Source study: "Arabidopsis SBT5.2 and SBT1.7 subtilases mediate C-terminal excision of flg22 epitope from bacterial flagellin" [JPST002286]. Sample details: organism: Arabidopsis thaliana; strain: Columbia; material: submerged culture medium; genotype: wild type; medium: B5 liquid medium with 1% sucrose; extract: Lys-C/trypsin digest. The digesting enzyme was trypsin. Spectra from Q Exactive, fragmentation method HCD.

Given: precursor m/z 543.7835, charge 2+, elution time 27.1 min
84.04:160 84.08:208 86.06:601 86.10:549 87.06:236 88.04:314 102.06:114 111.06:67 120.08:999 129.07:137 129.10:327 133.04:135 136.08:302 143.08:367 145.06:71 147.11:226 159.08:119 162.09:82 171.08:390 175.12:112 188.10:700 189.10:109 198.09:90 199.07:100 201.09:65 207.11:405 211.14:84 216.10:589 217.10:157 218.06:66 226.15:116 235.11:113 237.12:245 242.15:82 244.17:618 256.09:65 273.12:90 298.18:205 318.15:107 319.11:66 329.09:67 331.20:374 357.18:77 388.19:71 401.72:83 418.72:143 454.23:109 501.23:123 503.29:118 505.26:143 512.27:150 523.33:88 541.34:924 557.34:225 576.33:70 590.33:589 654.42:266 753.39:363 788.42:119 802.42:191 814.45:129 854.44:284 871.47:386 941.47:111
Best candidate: NTGC(+57.02)LPLSPK
Confidence: 99%
Other possibilities: -
Mods: carbamidomethylation on C4
Theoretical neutral mass: 1085.5539 Da
Precursor mass error: -1.4 ppm
Share of listed intensity explained: 47%
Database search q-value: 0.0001
Neutral mass: 1085.552 Da
Residues whose order the peaks leave open: N1-T2, P6-L7
Explained peaks:
mz,ion
84.08,K-NH3 immonium
86.10,L/I immonium
87.06,a1
129.10,y1-H2O
133.04,C(cam) immonium
147.11,y1
188.10,a2
189.10,a2 isotope
198.09,b2-H2O
199.07,b2-NH3
216.10,b2
226.15,y2-H2O
244.17,y2
256.09,b3-NH3
273.12,b3
298.18,int(PLS)
319.11,int(TGC(+57.02))
331.20,y3
523.33,y5-H2O
541.34,y5
654.42,y6
814.45,y7
854.44,y8-NH3
871.47,y8
Probable second peptide in the scan: FSTYSTNLR (2+), giving y1 175.12, b2 235.11, y4 503.29, y5 590.33, y6 753.39, y8 941.47